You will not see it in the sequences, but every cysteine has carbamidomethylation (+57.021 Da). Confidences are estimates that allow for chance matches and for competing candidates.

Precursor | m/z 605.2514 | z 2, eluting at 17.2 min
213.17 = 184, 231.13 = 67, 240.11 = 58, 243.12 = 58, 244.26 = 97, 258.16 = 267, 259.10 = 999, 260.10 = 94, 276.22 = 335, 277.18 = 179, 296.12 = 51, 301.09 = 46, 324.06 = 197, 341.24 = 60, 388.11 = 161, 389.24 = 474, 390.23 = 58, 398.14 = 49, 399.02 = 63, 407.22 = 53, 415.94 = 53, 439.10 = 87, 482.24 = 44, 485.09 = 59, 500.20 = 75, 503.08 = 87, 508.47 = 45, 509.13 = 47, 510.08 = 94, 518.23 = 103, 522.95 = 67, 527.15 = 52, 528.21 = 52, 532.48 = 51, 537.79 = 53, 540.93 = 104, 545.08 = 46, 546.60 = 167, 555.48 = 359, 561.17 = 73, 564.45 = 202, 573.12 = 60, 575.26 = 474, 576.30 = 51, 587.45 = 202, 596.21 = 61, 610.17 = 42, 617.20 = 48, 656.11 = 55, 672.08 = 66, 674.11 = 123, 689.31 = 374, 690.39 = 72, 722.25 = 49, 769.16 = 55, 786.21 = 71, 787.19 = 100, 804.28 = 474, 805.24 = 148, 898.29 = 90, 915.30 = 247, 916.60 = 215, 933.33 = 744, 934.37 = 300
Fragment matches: 276.22: y2 +EK, 389.24: y3 +L, 518.23: y4 +E, 575.26: y5 +G, 689.31: y6 +N, 804.28: y7 +D, 933.33: y8 +E, 540.93: y9 2+ +M(ox), 258.16: y2-H2O, 500.20: y4-H2O, 915.30: y8-H2O, 388.11: b3-H2O, 503.08: b4-H2O, 617.20: b5-H2O, 674.11: b6-H2O, 259.10: b2-H2O or y2-NH3, 596.21: precursor-H2O 2+, 390.23: y3 iso1, 576.30: y5 iso1, 690.39: y6 iso1, 805.24: y7 iso1
Interpretation: EM(ox)EDNGELEK [0.99]
Theoretical neutral mass: 1208.4867 Da; Explained intensity: 57%; From protein: Arginine-binding extracellular protein ArtP (artP, P54535); Species: Bacillus subtilis; Measured neutral mass: 1208.488 Da; Residues whose order the peaks leave open: E9-K10

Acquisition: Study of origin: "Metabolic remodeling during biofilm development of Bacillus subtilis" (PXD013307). The biological material was derived from Bacillus subtilis subsp. subtilis NCIB 3610 = ATCC 6051 = DSM 10. Proteolysis was carried out with trypsin. Peptide fragmentation: HCD. The fragment scans are low resolution (about ±0.5 m/z).